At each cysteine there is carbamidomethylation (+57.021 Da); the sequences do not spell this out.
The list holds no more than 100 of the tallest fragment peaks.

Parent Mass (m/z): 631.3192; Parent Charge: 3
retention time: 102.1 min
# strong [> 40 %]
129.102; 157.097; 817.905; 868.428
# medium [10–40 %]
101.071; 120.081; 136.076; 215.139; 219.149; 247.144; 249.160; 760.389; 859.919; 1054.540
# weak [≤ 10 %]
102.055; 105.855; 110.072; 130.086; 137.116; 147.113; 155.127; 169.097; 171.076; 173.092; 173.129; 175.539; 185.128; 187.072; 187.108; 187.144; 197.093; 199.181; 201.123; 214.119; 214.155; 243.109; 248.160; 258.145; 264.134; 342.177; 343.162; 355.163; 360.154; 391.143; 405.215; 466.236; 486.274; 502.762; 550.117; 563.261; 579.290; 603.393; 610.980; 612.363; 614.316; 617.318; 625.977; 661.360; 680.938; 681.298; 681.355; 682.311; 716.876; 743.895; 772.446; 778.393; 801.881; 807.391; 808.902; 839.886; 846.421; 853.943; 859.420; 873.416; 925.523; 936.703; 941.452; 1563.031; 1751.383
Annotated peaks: a1 = 129.102; y16(2+) = 868.428; y15(2+) = 817.905; b1 = 157.097; y14(2+) = 760.389; imm. Y = 136.076; y9 = 1054.540; y16-17(2+) = 859.919; y12(2+) = 681.355; y16-18(2+) = 859.420; b2 = 258.145; y13(2+) = 716.876; imm. E = 102.055; y8 = 941.452; y7 = 778.393; b16(2+) = 873.416; y1-17 = 130.086; y1 = 147.113; AT internal = 173.092; y2 = 248.160; y16(3+) = 579.290; y5 = 563.261; imm. H = 110.072; y15-18(2+) = 808.902; b3-18 = 355.163; DA internal = 187.072
Match: [+43.0058]-ITDSAGHILYSKEDATK
Probability correct: 0.99
Next best: none in contention
Precursor mass error: +1.8 ppm; Organism: Homo sapiens; Stretches of unproven order: G6-I8, S11-K12, E13-A15

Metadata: Sample origin: Homo sapiens. Recorded for this sample: material: cells; strain: 143B.TK- and its rho0 derivative (mixed); method: SILAC labelling, Q Exactive; silac mix: rho0 cells versus parental 143B.TK- cells. The proteins underwent trypsin digestion. These are HCD spectra.